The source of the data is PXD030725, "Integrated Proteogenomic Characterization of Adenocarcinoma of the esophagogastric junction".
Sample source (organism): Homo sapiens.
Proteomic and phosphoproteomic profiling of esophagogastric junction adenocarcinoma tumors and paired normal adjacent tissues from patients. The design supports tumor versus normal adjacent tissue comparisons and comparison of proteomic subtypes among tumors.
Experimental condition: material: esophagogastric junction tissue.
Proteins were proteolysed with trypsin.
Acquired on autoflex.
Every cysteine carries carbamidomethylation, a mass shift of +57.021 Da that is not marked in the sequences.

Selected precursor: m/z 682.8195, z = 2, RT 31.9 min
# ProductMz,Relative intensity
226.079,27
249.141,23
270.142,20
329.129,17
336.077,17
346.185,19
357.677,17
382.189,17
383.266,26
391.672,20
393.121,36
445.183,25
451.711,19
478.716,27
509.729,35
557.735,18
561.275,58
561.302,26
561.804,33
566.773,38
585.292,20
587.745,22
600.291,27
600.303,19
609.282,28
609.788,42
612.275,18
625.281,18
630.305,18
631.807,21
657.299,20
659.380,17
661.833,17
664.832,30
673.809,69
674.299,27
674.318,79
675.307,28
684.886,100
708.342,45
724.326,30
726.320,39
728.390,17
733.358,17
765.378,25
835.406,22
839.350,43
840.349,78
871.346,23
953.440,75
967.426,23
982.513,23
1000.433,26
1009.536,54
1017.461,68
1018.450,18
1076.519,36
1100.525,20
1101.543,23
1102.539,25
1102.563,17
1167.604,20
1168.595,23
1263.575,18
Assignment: FSIN(deam)GHFYNHK, 0.95
Elemental formula: C64H85N17O17 | Mass error: -4.8 ppm | Share of listed intensity explained: 26% | Backbone bonds with an ion: 6 of 10 | Observed mass: 1363.624 Da
Ions assigned: {"561.275": "y4", "708.342": "y5", "451.711": "y7^2+", "1017.461": "y8", "609.282": "y10^2+", "657.299": "b6", "967.426": "b8", "1000.433": "y8-NH3", "600.291": "y10-H2O^2+", "673.809": "prec-H2O^2+", "674.318": "prec-NH3^2+", "609.788": "y10^2+ iso1"}